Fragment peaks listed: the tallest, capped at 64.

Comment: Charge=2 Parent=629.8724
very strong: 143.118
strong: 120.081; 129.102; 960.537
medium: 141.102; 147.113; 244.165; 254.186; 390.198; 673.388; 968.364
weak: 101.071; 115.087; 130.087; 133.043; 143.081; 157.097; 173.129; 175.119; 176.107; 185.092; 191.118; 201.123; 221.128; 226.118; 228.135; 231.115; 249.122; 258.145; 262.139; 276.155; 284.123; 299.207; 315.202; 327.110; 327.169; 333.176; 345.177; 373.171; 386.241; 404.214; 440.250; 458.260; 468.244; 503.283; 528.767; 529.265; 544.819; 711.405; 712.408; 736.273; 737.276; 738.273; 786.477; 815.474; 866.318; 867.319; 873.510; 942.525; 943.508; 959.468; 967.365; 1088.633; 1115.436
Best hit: (+57.02)-LKSSIGLINEK (strong, 85%) or something else (very weak, 15%)
Monoisotopic mass: 1257.7293 Da
Mass error: +0.8 ppm
Matched intensity: 52%
Bond coverage: 9 of 10
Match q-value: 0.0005
Precursor neutral mass: 1257.730 Da
Stretches of unproven order: G6-L7
Peaks accounted for:
143.118 a1
129.102 y1-18
960.537 y9
390.198 y3
673.388 y6
147.113 y1
299.207 b2
503.283 y4
873.510 y8
1088.633 y10
258.145 y2-18
130.087 y1-17
373.171 y3-17
173.129 internal SI-28
544.819 y10^2+
345.177 internal SSIG
276.155 y2
786.477 y7
943.508 y9-17
201.123 internal SI
942.525 y9-18
386.241 b3
228.135 internal IN

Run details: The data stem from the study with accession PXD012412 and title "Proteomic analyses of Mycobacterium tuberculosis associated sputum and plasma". The study covers Mycobacterium tuberculosis and Homo sapiens. Sample conditions: extract: FASP tryptic digest. Proteolysis: trypsin. Data were collected with HCD fragmentation on Q Exactive.